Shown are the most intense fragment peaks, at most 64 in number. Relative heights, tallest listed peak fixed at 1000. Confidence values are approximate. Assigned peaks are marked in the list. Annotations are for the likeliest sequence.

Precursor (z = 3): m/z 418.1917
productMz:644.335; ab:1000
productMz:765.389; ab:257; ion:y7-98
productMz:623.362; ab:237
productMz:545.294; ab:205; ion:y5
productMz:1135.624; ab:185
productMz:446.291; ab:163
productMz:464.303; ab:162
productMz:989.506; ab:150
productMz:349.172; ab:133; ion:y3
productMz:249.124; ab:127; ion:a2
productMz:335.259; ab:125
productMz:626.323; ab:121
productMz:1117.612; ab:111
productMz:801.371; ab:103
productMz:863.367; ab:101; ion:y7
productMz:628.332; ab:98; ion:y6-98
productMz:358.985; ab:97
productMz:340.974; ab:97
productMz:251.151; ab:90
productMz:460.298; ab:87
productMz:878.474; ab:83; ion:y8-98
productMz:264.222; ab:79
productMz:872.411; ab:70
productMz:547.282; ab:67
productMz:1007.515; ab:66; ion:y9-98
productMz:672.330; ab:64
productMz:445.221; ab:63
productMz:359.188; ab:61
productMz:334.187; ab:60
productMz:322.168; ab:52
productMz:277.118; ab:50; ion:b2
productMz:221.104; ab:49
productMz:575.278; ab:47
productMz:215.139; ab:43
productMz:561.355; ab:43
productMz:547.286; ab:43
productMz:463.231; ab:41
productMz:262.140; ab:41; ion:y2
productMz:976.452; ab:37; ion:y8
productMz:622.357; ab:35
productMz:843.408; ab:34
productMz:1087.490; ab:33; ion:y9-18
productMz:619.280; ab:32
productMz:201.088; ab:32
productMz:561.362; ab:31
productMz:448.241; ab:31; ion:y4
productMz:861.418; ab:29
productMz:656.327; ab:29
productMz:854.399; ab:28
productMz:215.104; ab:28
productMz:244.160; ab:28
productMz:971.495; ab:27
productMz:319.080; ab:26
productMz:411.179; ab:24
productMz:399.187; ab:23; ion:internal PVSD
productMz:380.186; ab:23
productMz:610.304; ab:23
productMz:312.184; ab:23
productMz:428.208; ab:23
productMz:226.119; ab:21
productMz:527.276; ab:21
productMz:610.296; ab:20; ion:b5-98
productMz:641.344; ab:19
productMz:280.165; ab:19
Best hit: FEIHT(ph)PVSDK
Confidence: very strong
PTMs: phosphorylation on T5; Theoretical neutral mass: 1251.5537 Da; Mass error: -0.3 ppm; Matched intensity: 24%; Bonds covered: 6 of 9; From protein: Transcription termination factor 1 (TTF1, Q15361); Observed mass: 1251.553 Da; Residues whose order the peaks leave open: F1-E2, H4-T5, D9-K10

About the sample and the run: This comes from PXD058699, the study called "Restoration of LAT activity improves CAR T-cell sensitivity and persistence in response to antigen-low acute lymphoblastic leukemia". Origin (species): Homo sapiens. enzyme=trypsin. These spectra were measured on Q Exactive HF-X. Processing: isotope clusters collapsed and converted to charge 1; other peaks left as measured.